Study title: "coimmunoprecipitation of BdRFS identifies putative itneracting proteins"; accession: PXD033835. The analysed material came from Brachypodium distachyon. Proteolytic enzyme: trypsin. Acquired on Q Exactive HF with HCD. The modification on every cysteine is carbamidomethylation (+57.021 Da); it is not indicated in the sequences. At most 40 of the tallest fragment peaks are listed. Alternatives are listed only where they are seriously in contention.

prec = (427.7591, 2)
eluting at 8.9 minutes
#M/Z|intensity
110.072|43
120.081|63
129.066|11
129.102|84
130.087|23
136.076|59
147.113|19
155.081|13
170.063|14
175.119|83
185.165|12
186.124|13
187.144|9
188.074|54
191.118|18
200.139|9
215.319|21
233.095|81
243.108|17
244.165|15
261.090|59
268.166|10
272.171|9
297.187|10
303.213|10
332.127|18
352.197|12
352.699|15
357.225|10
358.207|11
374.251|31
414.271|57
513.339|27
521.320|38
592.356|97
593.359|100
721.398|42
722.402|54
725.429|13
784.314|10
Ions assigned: [(147.113, "y1 +K"), (414.271, "y4 +PGI"), (513.339, "y5 +V"), (129.066, "b2 +AG"), (243.108, "b3 +N"), (129.102, "y1-18"), (130.087, "y1-17")]
Call: AGNVVPGIK
How sure: 90%
Modified residues: none; Explained intensity: 18%; Bond coverage: 5 of 8; Protein match: Fructose-bisphosphate aldolase (LOC100832935, I1GXE4); Protein positions: 95-103; Order not shown by the fragments: A1-G2, P6-I8